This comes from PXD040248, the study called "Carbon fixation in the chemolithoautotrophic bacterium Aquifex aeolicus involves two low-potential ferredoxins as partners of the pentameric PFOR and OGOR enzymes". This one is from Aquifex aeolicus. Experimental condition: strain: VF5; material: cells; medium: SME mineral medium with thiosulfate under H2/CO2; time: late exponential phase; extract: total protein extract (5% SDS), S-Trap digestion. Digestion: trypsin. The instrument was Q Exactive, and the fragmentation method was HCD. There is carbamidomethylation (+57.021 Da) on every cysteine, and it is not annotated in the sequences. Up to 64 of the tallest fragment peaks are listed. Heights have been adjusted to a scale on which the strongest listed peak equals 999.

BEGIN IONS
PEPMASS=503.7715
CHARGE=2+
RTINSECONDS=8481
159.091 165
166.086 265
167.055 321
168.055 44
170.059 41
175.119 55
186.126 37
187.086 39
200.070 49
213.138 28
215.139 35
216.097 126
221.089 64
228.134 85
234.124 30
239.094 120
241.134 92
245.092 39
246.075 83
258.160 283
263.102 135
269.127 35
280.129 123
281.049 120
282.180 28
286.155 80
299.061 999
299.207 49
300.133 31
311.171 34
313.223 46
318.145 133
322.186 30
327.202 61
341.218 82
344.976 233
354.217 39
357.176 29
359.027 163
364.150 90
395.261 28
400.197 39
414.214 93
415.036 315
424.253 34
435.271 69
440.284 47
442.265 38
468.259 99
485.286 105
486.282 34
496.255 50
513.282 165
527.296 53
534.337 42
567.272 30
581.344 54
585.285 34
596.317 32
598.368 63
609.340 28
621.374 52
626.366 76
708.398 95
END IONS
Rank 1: WVGGLLTNF
How sure: very strong
Calculated monoisotopic mass: 1005.5284 Da | Precursor error: +0.1 ppm | Matched intensity: 30% | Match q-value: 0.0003 | Protein match: Small ribosomal subunit protein uS2 (rpsB, O67809) | Residues: 96-104 | Species: Aquifex aeolicus | Termini: one end was not made by the enzyme | Residues whose order the peaks leave open: W1-V2
Assigned peaks: 258.16 (a2), 166.09 (y1), 513.28 (b5), 159.09 (imm W), 263.10 (y2-NH3), 280.13 (y2), 485.29 (a5), 364.15 (y3-NH3), 228.13 (int(GGL)), 341.22 (int(GGLL)), 286.16 (b2), 626.37 (b6), 598.37 (a6), 327.20 (int(VGGL)), 400.20 (b4), 442.27 (int(LLTN))